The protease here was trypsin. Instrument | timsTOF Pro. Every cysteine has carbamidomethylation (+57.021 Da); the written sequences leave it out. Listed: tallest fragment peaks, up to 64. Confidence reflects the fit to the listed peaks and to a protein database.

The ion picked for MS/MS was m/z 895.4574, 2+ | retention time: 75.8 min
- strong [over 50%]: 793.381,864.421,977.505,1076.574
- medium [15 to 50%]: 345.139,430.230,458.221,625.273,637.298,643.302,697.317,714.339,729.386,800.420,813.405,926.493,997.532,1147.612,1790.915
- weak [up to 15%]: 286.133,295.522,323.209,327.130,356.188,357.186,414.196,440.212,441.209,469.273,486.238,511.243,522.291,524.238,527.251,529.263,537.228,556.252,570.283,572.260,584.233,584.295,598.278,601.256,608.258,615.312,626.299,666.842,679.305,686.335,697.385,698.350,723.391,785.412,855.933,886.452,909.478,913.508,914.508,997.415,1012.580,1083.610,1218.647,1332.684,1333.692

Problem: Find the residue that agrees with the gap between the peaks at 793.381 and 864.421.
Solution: Delta = 71.040; match: alanine (A) (residue mass 71.037).

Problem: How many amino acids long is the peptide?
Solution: A total of 18 residues.

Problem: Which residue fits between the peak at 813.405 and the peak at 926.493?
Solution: The step is 113.088; leucine or isoleucine (L/I) has residue mass 113.084 and matches it.

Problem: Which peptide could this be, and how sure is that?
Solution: GATDINAAVLAGVDM[Oxidation]ISR [99%]

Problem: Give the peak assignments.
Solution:
mz,ion
637.298,y5
793.381,y7
864.421,y8
977.505,y9
1076.574,y10
1147.612,y11
1218.647,y12
1332.684,y13
666.842,y13(2+)
723.391,y14(2+)
345.139,b4
458.221,b5
572.260,b6
643.302,b7
714.339,b8
813.405,b9
926.493,b10
997.532,b11
729.386,y7-64
800.420,y8-64
913.508,y9-64
1012.580,y10-64
1083.610,y11-64
327.130,b4-18
440.212,b5-18
697.317,b8-17
430.230,a5
615.312,a7
785.412,a9
886.452,precursor-18(2+)
414.196,internal DINA
1333.692,y13 M+1

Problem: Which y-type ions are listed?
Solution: y5, y7, y8, y9, y10, y11, y12, y13 and y14.

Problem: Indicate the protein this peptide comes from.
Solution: Inter-alpha-trypsin inhibitor heavy chain H3-like (LOC113055654, A0A6P6KZZ9, Carassius auratus), residues 351 to 368; it is shared, with other genes numbering 6.

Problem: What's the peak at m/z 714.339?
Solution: Assignment for m/z 714.339: b8, i.e. the first 8 residues (GATDINAA), charge 1+.